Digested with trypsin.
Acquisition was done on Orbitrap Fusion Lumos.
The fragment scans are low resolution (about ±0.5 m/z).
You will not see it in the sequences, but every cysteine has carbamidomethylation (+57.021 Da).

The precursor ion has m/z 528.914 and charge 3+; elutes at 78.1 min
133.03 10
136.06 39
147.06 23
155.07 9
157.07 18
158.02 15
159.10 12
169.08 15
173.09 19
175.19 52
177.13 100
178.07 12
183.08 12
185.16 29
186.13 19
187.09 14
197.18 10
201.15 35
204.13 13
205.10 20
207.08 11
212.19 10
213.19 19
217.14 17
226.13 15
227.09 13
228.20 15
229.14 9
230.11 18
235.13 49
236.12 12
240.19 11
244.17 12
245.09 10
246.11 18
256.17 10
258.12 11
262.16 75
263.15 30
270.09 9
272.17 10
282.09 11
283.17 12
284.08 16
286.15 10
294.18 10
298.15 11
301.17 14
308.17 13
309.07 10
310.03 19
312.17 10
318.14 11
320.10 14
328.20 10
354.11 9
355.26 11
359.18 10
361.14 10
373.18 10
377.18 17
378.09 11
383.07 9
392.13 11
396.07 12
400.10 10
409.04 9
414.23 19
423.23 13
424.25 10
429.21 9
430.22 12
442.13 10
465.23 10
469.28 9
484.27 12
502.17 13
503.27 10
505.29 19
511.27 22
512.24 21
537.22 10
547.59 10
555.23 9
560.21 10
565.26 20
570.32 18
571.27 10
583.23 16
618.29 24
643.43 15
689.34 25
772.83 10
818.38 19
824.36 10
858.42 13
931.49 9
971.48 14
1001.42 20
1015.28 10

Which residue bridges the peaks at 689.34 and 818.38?
Measured gap 129.04 versus residue mass 129.04: a match to glutamate (E).

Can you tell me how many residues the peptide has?
14 amino acid residues.

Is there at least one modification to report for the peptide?
No, none.

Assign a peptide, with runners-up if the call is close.
GFDFDGQEALKDSR
Est. probability: 0.99

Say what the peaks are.
175.19 y1
177.13 a2
205.10 b2
262.16 y2
320.10 b3
377.18 y3
484.27 b9 2+
505.29 y4
618.29 y5
689.34 y6
818.38 y7

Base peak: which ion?
m/z 177.13: a2, the first 2 residues (GF), charge 1+, minus CO.

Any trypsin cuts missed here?
After K11; 1 in total.

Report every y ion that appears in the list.
y1, y2, y3, y4, y5, y6 and y7.